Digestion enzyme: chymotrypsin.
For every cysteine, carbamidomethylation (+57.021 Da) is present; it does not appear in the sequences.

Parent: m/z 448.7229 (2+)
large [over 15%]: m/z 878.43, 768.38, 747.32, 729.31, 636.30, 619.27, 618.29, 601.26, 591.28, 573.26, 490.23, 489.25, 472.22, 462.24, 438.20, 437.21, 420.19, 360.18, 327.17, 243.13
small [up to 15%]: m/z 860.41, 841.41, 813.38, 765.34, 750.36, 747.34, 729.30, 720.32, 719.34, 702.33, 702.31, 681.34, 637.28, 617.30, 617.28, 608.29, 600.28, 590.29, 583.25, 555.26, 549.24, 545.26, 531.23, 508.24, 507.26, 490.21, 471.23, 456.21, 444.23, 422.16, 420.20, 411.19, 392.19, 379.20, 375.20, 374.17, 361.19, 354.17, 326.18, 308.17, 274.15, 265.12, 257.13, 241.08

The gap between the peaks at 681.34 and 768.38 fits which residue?
Gap: 87.04 | Match: serine (S) | Residue mass: 87.03

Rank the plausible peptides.
QSKYEEL (confident)

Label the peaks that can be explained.
243.13 y2-18
326.18 b3-18
327.17 b3-17
361.19 internal-SKY-18
374.17 b6-18^2+
379.20 internal-SKY
422.16 internal-YEE
489.25 b4-18
490.23 b4-17
507.26 b4
508.24 internal-SKYE
618.29 b5-18
619.27 b5-17
636.30 b5
681.34 y5
747.32 b6-18
750.36 y6-18
765.34 b6
768.38 y6

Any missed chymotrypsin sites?
Missed cleavages: 1; C-terminal to Y4.

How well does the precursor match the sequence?
m/z calculated: 448.7216. Resulting error: +2.8 ppm.

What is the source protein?
Keratin, type II cytoskeletal 1 (KRT1, P04264, Homo sapiens), residues 374 to 380.

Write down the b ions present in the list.
b4, b5 and b6.